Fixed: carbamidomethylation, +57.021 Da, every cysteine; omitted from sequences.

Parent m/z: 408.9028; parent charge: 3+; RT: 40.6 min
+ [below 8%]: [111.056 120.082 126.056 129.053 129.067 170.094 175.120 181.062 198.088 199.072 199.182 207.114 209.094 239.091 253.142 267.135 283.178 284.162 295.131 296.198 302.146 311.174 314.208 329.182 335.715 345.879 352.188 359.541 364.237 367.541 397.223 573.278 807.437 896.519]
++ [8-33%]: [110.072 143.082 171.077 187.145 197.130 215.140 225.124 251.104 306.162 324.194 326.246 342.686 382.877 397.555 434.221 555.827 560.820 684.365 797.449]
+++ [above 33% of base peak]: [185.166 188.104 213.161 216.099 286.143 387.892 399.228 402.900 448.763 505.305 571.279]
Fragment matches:
110.072	imm H
175.120	y(1)
185.166	internal LV-CO
187.145	internal TL-CO
188.104	a(2)
197.130	internal TL-H2O
198.088	b(2)-H2O
199.072	b(2)-NH3
213.161	internal LV
215.140	internal TL
216.099	b(2)
286.143	y(4)++
296.198	internal TLV-H2O
306.162	y(2)
311.174	b(3)-H2O
314.208	internal TLV
326.246	internal LVL
329.182	b(3)
342.686	y(5)++
364.237	internal LLH
399.228	y(6)++
402.900	precursor-H2O+++
434.221	y(3)
448.763	y(7)++
505.305	y(8)++
555.827	y(9)++
571.279	y(4)
684.365	y(5)
797.449	y(6)
896.519	y(7)
Likeliest peptide: NTLVLLHQMR
Reliability: very strong, 99%
Also possible: none close
Molecular formula: C53H93N17O14S; Intensity explained: 73%; Bonds covered: 9 of 9; Protein match: Interferon omega-1 (IFNW1, P05000); Neutral mass: 1223.687 Da; Residues whose order the peaks leave open: none

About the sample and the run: organism=Homo sapiens. Enzyme: trypsin. Dissociation method: HCD.